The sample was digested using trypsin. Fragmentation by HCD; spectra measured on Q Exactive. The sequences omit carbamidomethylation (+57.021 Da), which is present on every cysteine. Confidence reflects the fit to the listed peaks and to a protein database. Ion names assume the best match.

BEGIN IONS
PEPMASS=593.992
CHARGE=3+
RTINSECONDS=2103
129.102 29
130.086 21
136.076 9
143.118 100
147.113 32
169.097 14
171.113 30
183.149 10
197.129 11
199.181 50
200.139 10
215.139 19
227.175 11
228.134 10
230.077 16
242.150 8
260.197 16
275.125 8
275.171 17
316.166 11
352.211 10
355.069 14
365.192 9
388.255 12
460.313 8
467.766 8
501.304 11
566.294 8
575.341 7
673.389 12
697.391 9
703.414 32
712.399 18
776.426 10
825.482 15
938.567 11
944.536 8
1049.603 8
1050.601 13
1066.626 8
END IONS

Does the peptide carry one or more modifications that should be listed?
Negative.

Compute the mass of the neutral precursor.
Computed: 1778.954 Da. Method: (m/z − 1.00728) × 3.

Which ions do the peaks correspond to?
y1 = 147.113, y2 = 260.197, y4 = 460.313, y5 = 575.341, y6 = 712.399, y7 = 825.482, y8 = 938.567, y9 = 1066.626, b2 = 171.113, y1-H2O = 129.102, y1-NH3 = 130.086, y9-NH3 = 1049.603, a2 = 143.118, LI-CO internal = 199.181, LI internal = 227.175, DN internal = 230.077, LQ internal = 242.150

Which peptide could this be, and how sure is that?
AVDNNSLQLIHDSIIK (prob. 99%)

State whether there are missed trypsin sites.
None.